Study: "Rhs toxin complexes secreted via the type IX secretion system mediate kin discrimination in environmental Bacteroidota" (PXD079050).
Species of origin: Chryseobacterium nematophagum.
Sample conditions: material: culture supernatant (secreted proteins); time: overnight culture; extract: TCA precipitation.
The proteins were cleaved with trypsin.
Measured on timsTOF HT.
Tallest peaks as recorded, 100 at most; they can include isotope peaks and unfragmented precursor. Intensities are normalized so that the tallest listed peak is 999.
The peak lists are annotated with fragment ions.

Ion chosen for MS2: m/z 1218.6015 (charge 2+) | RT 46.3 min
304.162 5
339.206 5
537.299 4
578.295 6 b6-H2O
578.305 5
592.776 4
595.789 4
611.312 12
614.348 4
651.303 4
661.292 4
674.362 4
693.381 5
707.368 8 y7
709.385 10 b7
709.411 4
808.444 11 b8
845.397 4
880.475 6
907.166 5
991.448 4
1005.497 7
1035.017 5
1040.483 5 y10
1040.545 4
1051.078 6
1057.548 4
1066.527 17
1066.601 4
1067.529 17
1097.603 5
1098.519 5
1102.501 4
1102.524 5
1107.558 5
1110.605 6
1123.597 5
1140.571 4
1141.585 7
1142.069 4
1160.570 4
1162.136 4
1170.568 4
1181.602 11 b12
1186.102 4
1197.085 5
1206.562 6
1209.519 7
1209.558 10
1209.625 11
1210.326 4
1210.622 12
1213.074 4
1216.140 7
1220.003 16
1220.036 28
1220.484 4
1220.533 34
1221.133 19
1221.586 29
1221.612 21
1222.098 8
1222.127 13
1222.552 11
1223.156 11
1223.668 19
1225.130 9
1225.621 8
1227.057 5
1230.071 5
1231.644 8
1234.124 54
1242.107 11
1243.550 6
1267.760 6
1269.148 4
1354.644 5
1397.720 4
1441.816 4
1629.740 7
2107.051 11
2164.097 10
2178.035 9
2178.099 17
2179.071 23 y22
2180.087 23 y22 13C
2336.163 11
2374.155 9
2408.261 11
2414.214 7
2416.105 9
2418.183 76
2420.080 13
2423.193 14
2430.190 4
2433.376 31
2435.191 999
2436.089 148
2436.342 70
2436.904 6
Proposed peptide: EQLGPALVSQASSQFGESESGISK - toss-up, 60%
Precursor neutral mass: 2435.188 Da